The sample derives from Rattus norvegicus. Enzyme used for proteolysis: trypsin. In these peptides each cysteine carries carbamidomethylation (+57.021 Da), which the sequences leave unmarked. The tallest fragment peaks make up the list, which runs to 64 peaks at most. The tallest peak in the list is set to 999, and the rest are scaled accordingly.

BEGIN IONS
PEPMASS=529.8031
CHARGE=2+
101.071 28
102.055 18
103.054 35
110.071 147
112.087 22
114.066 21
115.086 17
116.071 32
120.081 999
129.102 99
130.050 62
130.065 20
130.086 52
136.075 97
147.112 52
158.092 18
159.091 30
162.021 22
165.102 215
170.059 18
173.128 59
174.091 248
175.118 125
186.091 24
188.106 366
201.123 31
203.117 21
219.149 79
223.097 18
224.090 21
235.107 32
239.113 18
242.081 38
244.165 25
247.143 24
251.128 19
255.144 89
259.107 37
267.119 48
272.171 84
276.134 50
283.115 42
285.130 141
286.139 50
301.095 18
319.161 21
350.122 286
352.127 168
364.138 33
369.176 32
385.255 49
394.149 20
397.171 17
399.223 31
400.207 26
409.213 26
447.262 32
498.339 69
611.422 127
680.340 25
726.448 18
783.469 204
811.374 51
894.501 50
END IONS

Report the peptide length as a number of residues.
Its length is 9 residues.

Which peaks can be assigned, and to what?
{"y1": 175.118, "y2": 272.171, "y3": 385.255, "y4": 498.339, "y5": 611.422, "y6": 726.448, "y7": 783.469, "b2": 276.134, "y1-NH3": 158.092, "y2-NH3": 255.144, "y8-NH3": 894.501, "y8-H2O 2+": 447.262, "b2-NH3": 259.107, "internal GDI": 286.139, "internal GDIL": 399.223, "Imm-Q": 101.071, "Imm-R-NH3": 112.087, "Imm-F": 120.081}

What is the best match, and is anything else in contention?
FQGDILLPR 99%